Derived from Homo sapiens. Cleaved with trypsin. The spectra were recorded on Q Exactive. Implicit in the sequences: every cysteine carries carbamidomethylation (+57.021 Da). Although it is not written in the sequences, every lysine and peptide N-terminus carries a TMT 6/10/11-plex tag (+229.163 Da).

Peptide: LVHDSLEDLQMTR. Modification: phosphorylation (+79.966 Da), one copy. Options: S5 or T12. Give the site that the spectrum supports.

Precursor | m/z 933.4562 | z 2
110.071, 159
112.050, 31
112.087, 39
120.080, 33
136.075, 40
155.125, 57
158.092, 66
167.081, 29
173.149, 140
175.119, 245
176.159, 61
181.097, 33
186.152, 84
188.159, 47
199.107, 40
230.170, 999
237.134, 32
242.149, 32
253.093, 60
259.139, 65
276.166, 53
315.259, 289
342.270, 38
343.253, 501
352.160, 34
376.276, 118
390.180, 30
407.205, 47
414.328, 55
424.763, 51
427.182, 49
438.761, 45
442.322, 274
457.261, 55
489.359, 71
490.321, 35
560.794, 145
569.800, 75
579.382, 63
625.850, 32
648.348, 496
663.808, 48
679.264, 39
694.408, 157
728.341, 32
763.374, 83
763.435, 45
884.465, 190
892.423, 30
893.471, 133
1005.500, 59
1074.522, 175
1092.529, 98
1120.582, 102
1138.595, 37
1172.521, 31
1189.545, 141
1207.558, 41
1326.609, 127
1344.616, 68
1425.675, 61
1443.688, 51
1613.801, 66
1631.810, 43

On the basis of y5 at 648.348, y6 at 763.374 and y8 at 1005.500, the site that fits is S5, not T12. So it is S5: LVHDS(ph)LEDLQMTR.

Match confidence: 99%
Peak assignments: {"imm H": 110.07, "imm R-NH3": 112.09, "y1-NH3": 158.09, "y1": 175.12, "intact tag": 230.17, "internal VH": 237.13, "internal LQ": 242.15, "internal HD": 253.09, "y2-NH3": 259.14, "y2": 276.17, "a1": 315.26, "b1": 343.25, "internal VHD": 352.16, "y3-NH3": 390.18, "y3": 407.21, "a2": 414.33, "b6-H3PO4^2": 438.76, "b2": 442.32, "b8-H3PO4^2": 560.79, "b3": 579.38, "y5": 648.35, "y11-H3PO4^2": 663.81, "b4": 694.41, "y6": 763.37, "b5-H3PO4": 763.44, "p-H3PO4^2": 884.47, "y7": 892.42, "y8": 1005.50, "y9-H3PO4": 1074.52, "b8-H3PO4": 1120.58, "y10-H3PO4": 1189.55, "y11-H3PO4": 1326.61, "y12-H3PO4": 1425.68}